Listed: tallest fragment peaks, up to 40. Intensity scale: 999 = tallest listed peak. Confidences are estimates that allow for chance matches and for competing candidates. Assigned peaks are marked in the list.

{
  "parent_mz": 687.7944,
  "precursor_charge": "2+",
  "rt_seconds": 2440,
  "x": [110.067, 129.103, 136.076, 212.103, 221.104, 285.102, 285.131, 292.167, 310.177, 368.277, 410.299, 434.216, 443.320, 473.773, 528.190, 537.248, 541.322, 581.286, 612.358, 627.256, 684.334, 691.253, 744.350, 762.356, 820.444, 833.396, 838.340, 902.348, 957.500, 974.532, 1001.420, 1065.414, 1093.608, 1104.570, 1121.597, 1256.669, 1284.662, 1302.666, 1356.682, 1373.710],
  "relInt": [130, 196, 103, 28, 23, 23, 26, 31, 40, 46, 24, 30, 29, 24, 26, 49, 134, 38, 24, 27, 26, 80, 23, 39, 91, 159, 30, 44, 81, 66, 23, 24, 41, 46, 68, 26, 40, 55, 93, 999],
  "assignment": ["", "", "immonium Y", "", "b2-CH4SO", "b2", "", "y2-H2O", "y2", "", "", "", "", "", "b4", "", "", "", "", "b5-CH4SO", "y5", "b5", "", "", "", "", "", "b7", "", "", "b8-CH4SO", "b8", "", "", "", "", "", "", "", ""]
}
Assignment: HM(ox)QDYPNYKY
Conf.: high, 90%
Next best: none
Mods: oxidation on M2 | Error: +2.3 ppm | Explained intensity: 15% | Bond coverage: 5 of 9 | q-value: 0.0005 | Neutral mass: 1373.574 Da | Order not fixed by the main ion series: H1-M2, Q3-D4, P6-N7, K9-Y10
Probably co-isolated: RLRDAPQHFYA/2 at m/z 687.36, with 537.248 is y4; 541.322 is b4; 612.358 is b5; 762.356 is y6; 833.396 is y7; 974.532 is b8; 1121.597 is b9; 1284.662 is b10

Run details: Sample: Homo sapiens. Sample conditions: extract: MHC class I immunoprecipitated peptides. The peptides under study were measured in the absence of a protease digestion step. MS used: orbitrap.